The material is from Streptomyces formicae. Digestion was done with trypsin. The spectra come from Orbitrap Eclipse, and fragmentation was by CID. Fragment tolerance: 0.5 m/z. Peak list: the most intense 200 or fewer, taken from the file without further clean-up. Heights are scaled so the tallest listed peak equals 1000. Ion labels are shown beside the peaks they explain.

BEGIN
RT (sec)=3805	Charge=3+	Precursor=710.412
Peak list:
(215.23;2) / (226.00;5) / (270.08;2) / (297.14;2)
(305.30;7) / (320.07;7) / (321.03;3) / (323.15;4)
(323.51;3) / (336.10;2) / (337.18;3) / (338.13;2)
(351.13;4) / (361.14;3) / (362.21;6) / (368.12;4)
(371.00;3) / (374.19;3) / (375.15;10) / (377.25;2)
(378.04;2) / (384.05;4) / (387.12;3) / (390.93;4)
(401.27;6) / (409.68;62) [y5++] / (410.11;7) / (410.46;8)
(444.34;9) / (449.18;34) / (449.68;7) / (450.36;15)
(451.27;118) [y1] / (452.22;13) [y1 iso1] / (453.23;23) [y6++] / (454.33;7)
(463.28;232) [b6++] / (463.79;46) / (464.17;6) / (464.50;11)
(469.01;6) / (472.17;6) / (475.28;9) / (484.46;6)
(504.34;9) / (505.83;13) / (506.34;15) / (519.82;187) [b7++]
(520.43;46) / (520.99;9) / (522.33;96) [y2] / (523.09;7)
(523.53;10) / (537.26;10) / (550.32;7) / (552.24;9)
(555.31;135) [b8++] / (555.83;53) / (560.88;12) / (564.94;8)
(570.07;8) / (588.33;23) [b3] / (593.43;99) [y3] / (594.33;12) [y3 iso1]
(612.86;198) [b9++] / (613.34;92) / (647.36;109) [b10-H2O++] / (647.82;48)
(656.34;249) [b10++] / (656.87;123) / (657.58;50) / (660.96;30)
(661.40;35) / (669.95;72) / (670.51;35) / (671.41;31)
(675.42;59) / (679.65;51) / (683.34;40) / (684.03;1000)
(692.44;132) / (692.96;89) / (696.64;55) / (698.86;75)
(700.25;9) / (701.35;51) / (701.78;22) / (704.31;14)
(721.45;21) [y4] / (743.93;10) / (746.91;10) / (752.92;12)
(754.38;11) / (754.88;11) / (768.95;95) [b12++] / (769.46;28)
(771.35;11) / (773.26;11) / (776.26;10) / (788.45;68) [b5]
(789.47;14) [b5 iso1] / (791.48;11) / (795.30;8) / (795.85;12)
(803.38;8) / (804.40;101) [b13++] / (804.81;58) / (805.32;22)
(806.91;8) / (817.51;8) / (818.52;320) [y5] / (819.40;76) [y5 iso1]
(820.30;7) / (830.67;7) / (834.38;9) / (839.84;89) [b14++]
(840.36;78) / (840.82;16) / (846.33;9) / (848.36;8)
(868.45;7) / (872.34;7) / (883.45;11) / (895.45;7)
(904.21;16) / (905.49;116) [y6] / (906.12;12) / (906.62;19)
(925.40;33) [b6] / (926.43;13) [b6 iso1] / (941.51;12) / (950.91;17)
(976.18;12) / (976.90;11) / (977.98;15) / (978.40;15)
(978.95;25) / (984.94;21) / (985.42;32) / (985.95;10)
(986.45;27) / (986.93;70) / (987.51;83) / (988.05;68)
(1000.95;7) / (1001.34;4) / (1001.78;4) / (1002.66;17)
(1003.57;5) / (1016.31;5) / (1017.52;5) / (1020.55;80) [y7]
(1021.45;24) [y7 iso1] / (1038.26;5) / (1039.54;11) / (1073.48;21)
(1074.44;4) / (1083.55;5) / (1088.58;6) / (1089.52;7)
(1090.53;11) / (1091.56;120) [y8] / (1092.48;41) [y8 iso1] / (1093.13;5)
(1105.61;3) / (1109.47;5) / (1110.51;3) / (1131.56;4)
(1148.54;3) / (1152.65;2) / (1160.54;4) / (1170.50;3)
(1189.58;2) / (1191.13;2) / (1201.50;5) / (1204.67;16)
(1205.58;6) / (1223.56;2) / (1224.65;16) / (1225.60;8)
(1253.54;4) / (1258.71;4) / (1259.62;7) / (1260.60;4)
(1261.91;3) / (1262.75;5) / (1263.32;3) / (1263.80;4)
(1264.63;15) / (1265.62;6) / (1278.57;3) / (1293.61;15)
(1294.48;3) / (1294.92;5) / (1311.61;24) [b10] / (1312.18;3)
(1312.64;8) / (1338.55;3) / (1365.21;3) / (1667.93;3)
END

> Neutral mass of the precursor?
The value is 2128.214 Da, the product of (m/z − 1.00728) and 3.

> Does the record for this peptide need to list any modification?
Yes. To be listed: a TMTpro tag on the N-terminus and a TMTpro tag on K15.

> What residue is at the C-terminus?
It is lysine (K).

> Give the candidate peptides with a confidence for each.
(tmtpro)-GLIAEHIADSPQAAK(tmtpro) (0.99)

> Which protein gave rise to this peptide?
Uncharacterized protein (KY5_6393c, A0A291QI72), residues 137 to 151.

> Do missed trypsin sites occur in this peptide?
Count: 0.